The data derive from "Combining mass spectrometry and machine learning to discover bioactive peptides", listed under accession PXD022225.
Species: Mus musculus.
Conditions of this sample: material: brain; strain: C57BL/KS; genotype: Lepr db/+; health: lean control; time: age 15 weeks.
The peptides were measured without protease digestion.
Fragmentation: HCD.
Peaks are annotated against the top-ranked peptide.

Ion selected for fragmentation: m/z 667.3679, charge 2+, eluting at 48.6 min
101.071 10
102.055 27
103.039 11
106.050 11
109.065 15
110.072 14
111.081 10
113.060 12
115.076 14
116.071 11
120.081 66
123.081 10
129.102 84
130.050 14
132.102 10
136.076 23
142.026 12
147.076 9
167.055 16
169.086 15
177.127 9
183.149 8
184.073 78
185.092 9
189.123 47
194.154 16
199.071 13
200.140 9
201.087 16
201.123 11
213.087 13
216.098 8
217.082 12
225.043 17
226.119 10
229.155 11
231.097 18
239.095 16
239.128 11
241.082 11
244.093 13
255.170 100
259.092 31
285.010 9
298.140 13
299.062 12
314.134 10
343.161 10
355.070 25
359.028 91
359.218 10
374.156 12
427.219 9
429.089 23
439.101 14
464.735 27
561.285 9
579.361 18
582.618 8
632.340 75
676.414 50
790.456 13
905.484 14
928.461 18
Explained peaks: 132.102 [y_1+], 229.155 [y_2+], 579.361 [y_5+], 676.414 [y_6+], 790.456 [y_7+], 905.484 [y_8+], 217.082 [b_2+], 199.071 [b_2-H2O+], 298.140 [b_3-H2O+], 102.055 [a_1+]
Plausible peptides:
#1 ESVLDNPPPRPI (90%)
PTMs: none; Chemical formula: C59H96N16O19; Matched intensity: 13%; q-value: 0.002; Species: Mus musculus